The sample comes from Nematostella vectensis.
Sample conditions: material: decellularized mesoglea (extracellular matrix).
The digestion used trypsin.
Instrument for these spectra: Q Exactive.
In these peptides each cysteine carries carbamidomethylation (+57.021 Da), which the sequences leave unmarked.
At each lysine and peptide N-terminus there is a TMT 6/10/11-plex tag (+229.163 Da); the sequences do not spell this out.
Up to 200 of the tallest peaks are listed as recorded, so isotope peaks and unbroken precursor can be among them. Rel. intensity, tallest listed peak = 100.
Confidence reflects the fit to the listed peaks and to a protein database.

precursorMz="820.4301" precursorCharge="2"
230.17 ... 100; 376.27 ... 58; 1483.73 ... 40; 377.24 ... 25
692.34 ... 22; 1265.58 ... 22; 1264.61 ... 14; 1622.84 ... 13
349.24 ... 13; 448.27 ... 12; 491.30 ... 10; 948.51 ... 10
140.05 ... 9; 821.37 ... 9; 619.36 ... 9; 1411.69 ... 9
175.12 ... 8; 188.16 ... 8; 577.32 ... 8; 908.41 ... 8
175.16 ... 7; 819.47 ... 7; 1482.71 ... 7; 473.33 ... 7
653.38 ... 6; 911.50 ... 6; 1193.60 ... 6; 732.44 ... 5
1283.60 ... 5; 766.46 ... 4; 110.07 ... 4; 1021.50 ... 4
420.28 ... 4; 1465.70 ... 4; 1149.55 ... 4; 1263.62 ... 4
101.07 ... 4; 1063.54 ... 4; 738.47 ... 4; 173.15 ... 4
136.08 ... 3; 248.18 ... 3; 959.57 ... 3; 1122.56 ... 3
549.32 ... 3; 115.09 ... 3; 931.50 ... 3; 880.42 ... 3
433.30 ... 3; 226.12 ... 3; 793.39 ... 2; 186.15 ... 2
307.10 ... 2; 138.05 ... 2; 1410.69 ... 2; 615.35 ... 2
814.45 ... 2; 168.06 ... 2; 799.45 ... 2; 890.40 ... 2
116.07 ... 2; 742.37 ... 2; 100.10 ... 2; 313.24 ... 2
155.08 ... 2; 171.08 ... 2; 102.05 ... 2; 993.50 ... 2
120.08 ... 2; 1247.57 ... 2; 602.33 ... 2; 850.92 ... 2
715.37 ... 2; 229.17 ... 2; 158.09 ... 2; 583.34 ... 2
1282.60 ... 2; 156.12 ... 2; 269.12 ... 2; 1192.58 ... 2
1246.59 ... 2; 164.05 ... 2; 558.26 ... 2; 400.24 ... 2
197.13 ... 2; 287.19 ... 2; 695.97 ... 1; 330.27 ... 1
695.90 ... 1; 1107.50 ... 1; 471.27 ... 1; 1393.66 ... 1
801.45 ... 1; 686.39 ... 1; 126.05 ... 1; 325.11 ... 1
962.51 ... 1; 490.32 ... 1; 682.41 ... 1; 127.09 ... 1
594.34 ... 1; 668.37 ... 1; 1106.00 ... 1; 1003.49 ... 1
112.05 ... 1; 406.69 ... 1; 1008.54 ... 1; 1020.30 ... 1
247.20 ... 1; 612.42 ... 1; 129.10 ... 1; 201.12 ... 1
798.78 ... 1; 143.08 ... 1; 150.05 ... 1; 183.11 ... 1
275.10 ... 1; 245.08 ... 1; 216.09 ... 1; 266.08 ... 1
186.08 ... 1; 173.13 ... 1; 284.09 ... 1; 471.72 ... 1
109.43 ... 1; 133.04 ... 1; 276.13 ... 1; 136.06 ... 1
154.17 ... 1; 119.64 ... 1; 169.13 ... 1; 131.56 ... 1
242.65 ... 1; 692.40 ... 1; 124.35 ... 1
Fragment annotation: y1 at 376.27, y2 at 491.30, y3 at 619.36, y4 at 732.44, y6 at 948.51, y7 at 1063.54, y8 at 1192.58, y9 at 1263.62, b1 at 377.24, b2 at 448.27, b3 at 577.32, b4 at 692.34, b6 at 908.41, b7 at 1021.50, b8 at 1149.55, y3-NH3 at 602.33, y5-H2O at 801.45, b6-H2O at 890.40, b7-H2O at 1003.49, a1 at 349.24, a2 at 420.28, a3 at 549.32, a6 at 880.42, a7 at 993.50, imm. Q at 101.07, imm. E at 102.05, imm. F at 120.08, cleaved tag at 230.17
Call: FAEDESLQDK
Confidence in the match: 0.99
Molecular formula: C66[13C]8H116N14[15N]2O25; Intensity explained: 49%; Cleavages seen: 8 of 9; Observed mass: 1638.846 Da; Order not fixed by the main ion series: E5-S6